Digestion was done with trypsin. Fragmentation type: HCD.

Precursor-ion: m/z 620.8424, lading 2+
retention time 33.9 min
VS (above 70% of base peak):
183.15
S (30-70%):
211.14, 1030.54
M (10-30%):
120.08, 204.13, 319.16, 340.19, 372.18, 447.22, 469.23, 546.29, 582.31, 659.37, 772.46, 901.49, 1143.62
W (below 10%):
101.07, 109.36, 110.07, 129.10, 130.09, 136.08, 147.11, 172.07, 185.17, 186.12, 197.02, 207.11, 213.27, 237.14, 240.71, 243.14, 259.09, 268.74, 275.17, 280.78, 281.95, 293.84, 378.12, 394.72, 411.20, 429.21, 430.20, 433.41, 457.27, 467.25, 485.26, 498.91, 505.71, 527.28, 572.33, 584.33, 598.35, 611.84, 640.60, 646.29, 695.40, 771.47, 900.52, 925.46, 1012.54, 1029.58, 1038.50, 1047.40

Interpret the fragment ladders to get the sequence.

The precursor at m/z 620.8424 with charge 2+ has a neutral mass of 1239.670 Da.

With water plus a proton (19.018) as the starting point, the y ladder from the C-terminus reads:
y1 147.11: +128.09 = K
y2 204.13: +57.02 = G
y3 319.16: +115.03 = possibly D
y4 447.22: +128.06 = Q
y5 546.29: +99.07 = V
y6 659.37: +113.08 = L/I
y7 772.46: +113.09 = L/I
y8 901.49: +129.03 = E
y9 1030.54: +129.05 = E
y10 1143.62: +113.08 = L/I
Remainder from the last y ion to MH+: 97.06 = P

Here is the b series, read from the N-terminus and starting from a proton (1.007):
b2 211.14: +210.13 = a gap, perhaps L/I + P
b3 340.19: +129.05 = E
b4 469.23: +129.04 = E
b5 582.31: +113.08 = L/I
b6 695.40: +113.09 = L/I

That gives PLEELLVQ{115.03}GK; these steps do not settle the rest. I and L are not distinguished.

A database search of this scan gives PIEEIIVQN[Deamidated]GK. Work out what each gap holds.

Gap 115.03 -> N[Deamidated] (115.027)
Its calculated mass is 1239.671 Da, and the precursor gives 1239.670.

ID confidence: 99%
Marked peaks:
a2: 183.15
y9: 1030.54
b2: 211.14
y3: 319.16
b4: 469.23
b3: 340.19
y5: 546.29
y2: 204.13
y10: 1143.62
y8: 901.49
b5: 582.31
y4: 447.22
y6: 659.37
y7: 772.46
IEE internal: 372.18
y4-NH3: 430.20
b6: 695.40
y1: 147.11
IEEI internal: 485.26
y1-H2O: 129.10
y1-NH3: 130.09
IE internal: 243.14
EE internal: 259.09
Q immonium: 101.07
p-H2O²⁺: 611.84
y2-H2O: 186.12